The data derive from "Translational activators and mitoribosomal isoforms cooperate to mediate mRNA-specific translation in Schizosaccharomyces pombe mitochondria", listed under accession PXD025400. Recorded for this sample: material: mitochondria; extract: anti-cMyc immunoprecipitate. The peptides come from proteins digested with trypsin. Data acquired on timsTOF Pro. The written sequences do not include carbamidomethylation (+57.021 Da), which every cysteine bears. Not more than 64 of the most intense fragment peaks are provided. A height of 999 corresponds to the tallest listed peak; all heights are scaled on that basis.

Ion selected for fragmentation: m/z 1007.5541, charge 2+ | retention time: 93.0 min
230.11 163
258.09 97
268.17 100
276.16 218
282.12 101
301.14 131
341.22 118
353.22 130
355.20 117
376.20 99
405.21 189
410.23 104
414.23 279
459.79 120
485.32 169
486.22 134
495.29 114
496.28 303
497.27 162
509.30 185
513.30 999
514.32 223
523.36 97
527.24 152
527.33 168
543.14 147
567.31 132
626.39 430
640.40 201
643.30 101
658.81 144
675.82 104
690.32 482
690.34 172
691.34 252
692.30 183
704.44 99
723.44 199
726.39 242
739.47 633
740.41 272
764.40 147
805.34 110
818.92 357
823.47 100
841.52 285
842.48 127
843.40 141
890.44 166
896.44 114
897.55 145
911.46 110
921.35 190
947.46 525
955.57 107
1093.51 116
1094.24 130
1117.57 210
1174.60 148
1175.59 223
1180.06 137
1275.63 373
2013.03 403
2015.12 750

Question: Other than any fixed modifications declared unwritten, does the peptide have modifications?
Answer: None to report.

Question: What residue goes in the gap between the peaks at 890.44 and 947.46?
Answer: The gap comes to 57.02. The residue that fits is glycine (G), residue mass 57.02.

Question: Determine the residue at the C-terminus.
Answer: Arginine (R)

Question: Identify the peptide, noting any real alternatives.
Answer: LVSNVLITGGLGSLPGMETR
Probability: 0.99

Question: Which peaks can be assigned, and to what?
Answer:
268.17 → int LPG
405.21 → y(3)
414.23 → b(4)
495.29 → b(5)-H2O
496.28 → b(5)-NH3
513.30 → b(5)
626.39 → b(6)
690.32 → y(6)
739.47 → b(7)
890.44 → y(8)
897.55 → b(9)
947.46 → y(9)
1117.57 → y(11)
1174.60 → y(12)
1275.63 → y(13)

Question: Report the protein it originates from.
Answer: Actin-like protein arp5 (arp5, Q9Y7X8), residues 634 to 653.